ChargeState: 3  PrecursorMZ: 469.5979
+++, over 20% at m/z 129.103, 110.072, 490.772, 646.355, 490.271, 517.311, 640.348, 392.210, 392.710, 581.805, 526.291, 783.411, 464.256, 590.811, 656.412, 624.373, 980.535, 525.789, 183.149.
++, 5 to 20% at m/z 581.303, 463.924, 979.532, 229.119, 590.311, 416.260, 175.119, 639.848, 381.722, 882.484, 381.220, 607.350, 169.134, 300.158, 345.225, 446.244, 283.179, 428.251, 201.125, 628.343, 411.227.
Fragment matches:
  175.119 y1
  345.225 y3
  416.260 y4
  517.311 y5
  646.355 y6
  783.411 y7
  392.210 y7²⁺
  882.484 y8
  979.532 y9
  490.271 y9²⁺
  525.789 y10²⁺
  590.311 y11²⁺
  639.848 y12²⁺
  428.251 b4
  624.373 b6
  381.220 b7²⁺
  628.343 y6-H2O
  581.303 y11-H2O²⁺
  411.227 b4-NH3
  607.350 b6-NH3
  463.924 precursor-NH3³⁺
  201.125 internal VE-CO
  229.119 internal VE
  300.158 internal VEA
  110.072 imm(H)
  392.710 y7²⁺ M+1
Candidate: KVEAPVHETAGLR, secure, 99%
Explained intensity: 57%; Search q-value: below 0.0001; From protein: Dihydroxy-acid dehydratase (ilvD, Q6M0F3); Position in protein: 360-372; Organism: Methanococcus maripaludis

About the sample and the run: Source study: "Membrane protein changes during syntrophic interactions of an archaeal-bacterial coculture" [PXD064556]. The study covers Nitratidesulfovibrio vulgaris str. Hildenborough and Methanococcus maripaludis S2. Sample details: treatment: monoculture; material: whole cells; medium: CCMA medium, anaerobic, 37 °C; time: stationary phase. The enzyme used for digestion was trypsin. Acquisition: HCD on Orbitrap Exploris 480.